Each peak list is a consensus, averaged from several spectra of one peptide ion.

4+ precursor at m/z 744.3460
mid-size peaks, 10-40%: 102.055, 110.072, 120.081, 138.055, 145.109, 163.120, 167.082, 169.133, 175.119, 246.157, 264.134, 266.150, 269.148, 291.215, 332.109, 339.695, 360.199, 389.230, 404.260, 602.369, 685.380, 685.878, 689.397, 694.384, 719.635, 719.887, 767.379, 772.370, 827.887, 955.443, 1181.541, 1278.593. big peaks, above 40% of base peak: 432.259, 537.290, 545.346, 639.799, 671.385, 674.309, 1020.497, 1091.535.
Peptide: (itraq4)-TSVLGSSEDAIEPVS(ph)PPEGMTEPGHAR
Match probability: 0.99
Mods: an iTRAQ 4-plex tag on the N-terminus and phosphorylation on S15 | Chemical formula: C119[13C]3H197N33[15N]O48PS | Calculated monoisotopic mass: 2973.3549 Da | Explained intensity: 69% | Taxon: Mus musculus | Residues whose order the peaks leave open: S2-V3, S7-D9, I11-S15, P17-E18, G19-M20, T21-E22, P23-A26
Peak identities:
immonium E	102.055
immonium H	110.072
intact tag	145.109
y1	175.119
b1	246.157
y5++	269.148
int(SED)	332.109
a3	404.260
b3	432.259
y5	537.290
b4	545.346
b5	602.369
y12++	639.799
b6-H2O	671.385
y13-H3PO4++	674.309
b6	689.397
y7	767.379
y15-H3PO4++	772.370
y9	955.443
b9	1020.497
b10	1091.535
y11	1181.541
y12	1278.593

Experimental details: Species of origin: Mus musculus. Dissociation method: HCD.